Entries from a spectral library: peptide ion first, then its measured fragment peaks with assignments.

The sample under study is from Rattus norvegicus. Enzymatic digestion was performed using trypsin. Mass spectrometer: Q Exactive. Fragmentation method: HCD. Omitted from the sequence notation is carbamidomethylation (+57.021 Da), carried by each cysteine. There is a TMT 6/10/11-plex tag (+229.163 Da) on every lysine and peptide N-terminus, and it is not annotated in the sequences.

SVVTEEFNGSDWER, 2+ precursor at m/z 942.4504
```text
mass=104.769, height=13
mass=104.773, height=7
mass=116.071, height=9
mass=120.081, height=14 <immonium F>
mass=158.092, height=11 <y1-17>
mass=159.092, height=36 <immonium W>
mass=173.150, height=11
mass=175.119, height=85 <y1>
mass=186.153, height=7
mass=188.160, height=6
mass=230.170, height=77 <whole tag>
mass=269.124, height=7
mass=287.136, height=6 <y2-17>
mass=289.207, height=22 <a1>
mass=304.160, height=8 <y2>
mass=317.202, height=83 <b1>
mass=363.203, height=7
mass=376.276, height=8
mass=388.275, height=36 <a2>
mass=398.260, height=7 <b2-18>
mass=416.270, height=78 <b2>
mass=456.187, height=6
mass=473.214, height=8 <y3-17>
mass=487.343, height=12 <a3>
mass=490.240, height=100 <y3>
mass=492.626, height=6
mass=492.961, height=6
mass=515.339, height=43 <b3>
mass=598.377, height=6 <b4-18>
mass=616.386, height=21 <b4>
mass=635.392, height=6
mass=745.428, height=24 <b5>
mass=749.321, height=7 <y6>
mass=846.477, height=6 <a6>
mass=863.357, height=7 <y7>
mass=874.471, height=30 <b6>
mass=920.942, height=7
mass=933.947, height=24
mass=1010.431, height=13 <y8>
mass=1011.433, height=17
mass=1021.544, height=8 <b7>
mass=1022.544, height=12
mass=1058.552, height=8
mass=1072.617, height=7
mass=1073.622, height=7
mass=1135.578, height=6 <b8>
mass=1136.592, height=10
mass=1139.473, height=8 <y9>
mass=1140.478, height=16
mass=1269.518, height=16
mass=1369.563, height=12 <y11>
mass=1370.567, height=37
mass=1378.638, height=6
mass=1394.661, height=8 <b11>
mass=1395.665, height=26
mass=1468.628, height=7 <y12>
mass=1469.638, height=30
mass=1568.705, height=21
mass=1655.740, height=19
mass=1709.751, height=6
mass=1710.769, height=11
mass=1726.778, height=17
mass=1727.775, height=28
mass=1729.784, height=40
```
Confidence: near certain, 99%

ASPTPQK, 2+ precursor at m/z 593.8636
```text
mass=110.071, height=1
mass=114.620, height=1
mass=114.732, height=2
mass=157.097, height=2
mass=173.149, height=9
mass=178.228, height=23
mass=186.153, height=7
mass=218.597, height=2
mass=222.157, height=1
mass=226.118, height=2 <int. PQ>
mass=230.170, height=60 <whole tag>
mass=244.130, height=2
mass=246.737, height=1
mass=273.212, height=21 <a1>
mass=286.140, height=1 <int. SPT>
mass=300.204, height=1
mass=301.208, height=34 <b1>
mass=330.231, height=1
mass=355.946, height=1
mass=358.230, height=2
mass=360.243, height=17 <a2>
mass=370.228, height=2 <b2-18>
mass=376.275, height=27 <y1>
mass=388.239, height=49 <b2>
mass=446.270, height=5
mass=447.268, height=12
mass=447.395, height=1
mass=455.278, height=2
mass=478.359, height=2
mass=504.333, height=7 <y2>
mass=514.318, height=2
mass=516.806, height=1
mass=542.312, height=6
mass=558.343, height=12 <a4>
mass=566.351, height=1
mass=568.329, height=2 <b4-18>
mass=571.349, height=1
mass=571.849, height=11
mass=578.857, height=5
mass=584.857, height=11 <precursor-18^2>
mass=586.338, height=30 <b4>
mass=600.383, height=2
mass=601.386, height=93 <y3>
mass=645.367, height=5
mass=702.434, height=8 <y4>
mass=712.419, height=2
mass=732.399, height=2
mass=783.450, height=2 <a6>
mass=798.490, height=1
mass=799.486, height=46 <y5>
mass=811.450, height=8 <b6>
mass=829.460, height=8
mass=878.479, height=3
mass=886.519, height=33 <y6>
mass=890.158, height=1
mass=957.553, height=13
mass=987.582, height=2
mass=988.572, height=5
mass=1013.591, height=1
mass=1014.587, height=9
mass=1030.593, height=2
mass=1031.600, height=38
mass=1032.598, height=100
mass=1132.745, height=1
```
Confidence: near certain, 99%